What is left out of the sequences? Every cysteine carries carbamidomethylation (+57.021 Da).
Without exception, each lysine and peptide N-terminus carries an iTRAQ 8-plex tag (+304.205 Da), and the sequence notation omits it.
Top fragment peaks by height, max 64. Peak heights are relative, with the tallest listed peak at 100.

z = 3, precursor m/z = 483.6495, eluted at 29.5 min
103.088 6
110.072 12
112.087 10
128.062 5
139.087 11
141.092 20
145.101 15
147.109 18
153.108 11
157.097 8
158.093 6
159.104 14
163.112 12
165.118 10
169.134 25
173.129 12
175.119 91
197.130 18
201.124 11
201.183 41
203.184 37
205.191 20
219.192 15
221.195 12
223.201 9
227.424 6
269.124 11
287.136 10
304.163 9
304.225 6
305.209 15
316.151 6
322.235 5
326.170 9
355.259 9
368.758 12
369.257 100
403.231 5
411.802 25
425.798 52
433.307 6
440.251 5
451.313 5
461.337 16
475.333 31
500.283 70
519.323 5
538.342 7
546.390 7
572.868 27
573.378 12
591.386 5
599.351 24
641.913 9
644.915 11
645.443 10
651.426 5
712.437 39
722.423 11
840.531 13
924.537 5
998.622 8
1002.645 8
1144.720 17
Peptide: KLVPVER
P(correct): 99%
Chemical formula: C52[13C]14H117N17[15N]2O16; Theoretical neutral mass: 1447.9336 Da; Precursor error: -4.8 ppm; Explained intensity: 46%; Bond coverage: 6 of 6; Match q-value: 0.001; Measured neutral mass: 1447.927 Da; Order not fixed by the main ion series: none
Identified fragments:
112.087 R-17 immonium
158.093 y1-17
169.134 internal-VP-28
175.119 y1
197.130 internal-VP
287.136 y2-17
304.163 y2
326.170 internal-PVE
369.257 b1(2+)
403.231 y3
425.798 b2(2+)
475.333 b3(2+)
500.283 y4
599.351 y5
712.437 y6

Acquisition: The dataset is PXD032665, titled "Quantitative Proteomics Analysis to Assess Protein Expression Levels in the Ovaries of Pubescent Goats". Sample organism: Capra hircus. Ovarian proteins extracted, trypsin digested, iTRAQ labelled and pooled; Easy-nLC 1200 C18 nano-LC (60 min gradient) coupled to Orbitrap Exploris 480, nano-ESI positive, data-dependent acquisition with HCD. Recorded for this sample: strain: Anhui white goat; material: ovary; itraq mix: prepubertal and pubertal ovaries. The enzyme used for digestion was trypsin.